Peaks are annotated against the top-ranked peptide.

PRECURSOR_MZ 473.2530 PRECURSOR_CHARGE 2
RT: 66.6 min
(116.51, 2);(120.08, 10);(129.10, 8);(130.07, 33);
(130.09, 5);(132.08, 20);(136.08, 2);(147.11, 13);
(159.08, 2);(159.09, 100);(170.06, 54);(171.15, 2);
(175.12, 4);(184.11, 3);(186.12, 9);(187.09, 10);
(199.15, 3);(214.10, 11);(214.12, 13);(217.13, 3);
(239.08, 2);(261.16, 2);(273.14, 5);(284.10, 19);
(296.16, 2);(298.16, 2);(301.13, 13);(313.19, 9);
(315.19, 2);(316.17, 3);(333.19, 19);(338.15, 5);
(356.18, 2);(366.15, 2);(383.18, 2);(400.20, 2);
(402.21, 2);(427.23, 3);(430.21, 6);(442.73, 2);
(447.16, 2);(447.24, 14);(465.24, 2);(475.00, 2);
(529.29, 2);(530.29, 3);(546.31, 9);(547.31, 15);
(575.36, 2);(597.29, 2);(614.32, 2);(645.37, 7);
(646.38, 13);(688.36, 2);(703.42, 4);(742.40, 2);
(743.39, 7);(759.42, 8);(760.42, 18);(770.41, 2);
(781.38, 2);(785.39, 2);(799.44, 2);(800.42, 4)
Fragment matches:
W immonium: 159.09
y2: 333.19
b2-17: 284.10
y3: 447.24
internal-NV: 214.12
b2: 301.13
y1: 147.11
internal-NV-28: 186.12
y4: 546.31
internal-NVV: 313.19
y1-18: 129.10
y6: 759.42
y5: 645.37
y3-17: 430.21
a2: 273.14
y1-17: 130.09
internal-VV: 199.15
internal-NVVN: 427.23
y2-17: 316.17
internal-VV-28: 171.15
b3-17: 383.18
b3: 400.20
b6-18: 781.38
Putative peptide: WNVVNWK
Certainty: 0.99
Next best: n/a
Precursor error: +4.9 ppm | Bonds covered: 6 of 6 | Protein match: Superoxide dismutase [Mn], mitochondrial (SOD2, P00447) | Protein positions: 216-222 | Taxon: Saccharomyces cerevisiae | Measured neutral mass: 944.491 Da | Specificity: one end was not made by the enzyme | Order taken from the database: none

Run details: The specimen is from Saccharomyces cerevisiae. Conditions of this sample: material: mitochondria; genotype: wild type; method: Orbitrap Exploris 480, DDA positive mode. Cleavage enzyme: trypsin. Fragment ions were generated by HCD.